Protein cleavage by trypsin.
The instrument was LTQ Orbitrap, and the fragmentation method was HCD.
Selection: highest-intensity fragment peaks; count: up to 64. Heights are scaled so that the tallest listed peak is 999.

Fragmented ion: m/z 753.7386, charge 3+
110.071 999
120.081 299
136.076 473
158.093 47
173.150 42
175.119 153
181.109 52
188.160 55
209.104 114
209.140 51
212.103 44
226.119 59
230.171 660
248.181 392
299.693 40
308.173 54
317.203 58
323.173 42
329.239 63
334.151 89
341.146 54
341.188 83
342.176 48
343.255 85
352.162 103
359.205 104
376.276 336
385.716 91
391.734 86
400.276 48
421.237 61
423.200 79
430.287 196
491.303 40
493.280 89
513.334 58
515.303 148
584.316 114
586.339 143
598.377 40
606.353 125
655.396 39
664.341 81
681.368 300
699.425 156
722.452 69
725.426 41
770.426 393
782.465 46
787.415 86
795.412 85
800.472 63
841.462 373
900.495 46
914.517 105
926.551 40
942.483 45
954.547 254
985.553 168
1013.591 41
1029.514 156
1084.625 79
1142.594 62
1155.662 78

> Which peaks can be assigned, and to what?
175.119 → y_1+ +R
359.205 → y_3+ +PS
584.316 → y_5+ +PQ
681.368 → y_6+ +P
341.188 → y_6++
795.412 → y_7+ +N
942.483 → y_8+ +F
1029.514 → y_9+ +S
1142.594 → y_10+ +L
317.203 → b_1+ +[TMT6plex]-S
430.287 → b_2+ +L
598.377 → b_4+ +PA
655.396 → b_5+ +G
770.426 → b_6+ +D
841.462 → b_7+ +A
954.547 → b_8+ +L
158.093 → y_1-NH3+
342.176 → y_3-NH3+
664.341 → y_6-NH3+
926.551 → a_8+
226.119 → internal-PAG
323.173 → internal-PPQ
341.146 → internal-PAGD
120.081 → immonium F
136.076 → immonium Y
230.171 → tag ion

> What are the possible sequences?
[TMT6plex]-SLPAGDALYLSFNPPQPSR
Est. probability: 0.99